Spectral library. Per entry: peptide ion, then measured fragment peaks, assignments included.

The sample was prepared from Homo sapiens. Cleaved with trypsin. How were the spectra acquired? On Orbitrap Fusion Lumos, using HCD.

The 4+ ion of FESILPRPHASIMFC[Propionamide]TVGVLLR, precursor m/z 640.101
[557.379,100%] y5
[686.393,47%]
[740.395,35%] b13 2+
[750.421,26%]
[757.495,24%] y7
[656.448,24%] y6
[766.436,23%]
[674.874,23%] b12 2+
[843.463,22%]
[879.514,19%]
[813.929,18%] b14 2+
[848.439,17%]
[618.333,17%] b11 2+
[159.092,17%]
[1094.607,15%]
[277.119,14%] b2
[665.870,14%] b12-H2O 2+
[890.460,12%]
[765.431,12%]
[175.119,12%] y1
[401.289,11%] y3
[249.124,11%] a2
[518.262,10%]
[889.958,10%]
[185.092,9%]
[878.981,9%]
[500.356,9%] y4
[808.505,8%]
[608.347,8%]
[400.183,8%]
[596.334,8%]
[878.514,8%]
[173.128,8%] internal SI-CO
[942.471,8%] b16-H2O 2+
[157.097,7%] internal VG
[771.456,7%]
[201.124,7%] internal SI
[660.878,7%]
[901.460,7%]
[931.541,7%] y8
[364.151,6%] b3
[178.196,6%]
[1035.522,6%]
[1007.574,5%]
[824.428,5%]
[899.977,5%]
[631.345,5%]
[207.113,5%]
[630.841,5%]
[657.879,5%]
[527.278,5%]
[536.816,5%]
[888.470,5%]
[1077.579,5%] b9
[235.108,5%]
[288.203,5%] y2
[609.329,5%] b11-H2O 2+
[216.098,5%]
[485.271,5%]
[799.925,5%]
[726.393,4%]
[1005.521,4%]
[622.333,4%]
[951.477,4%] b16 2+
ID confidence: highly likely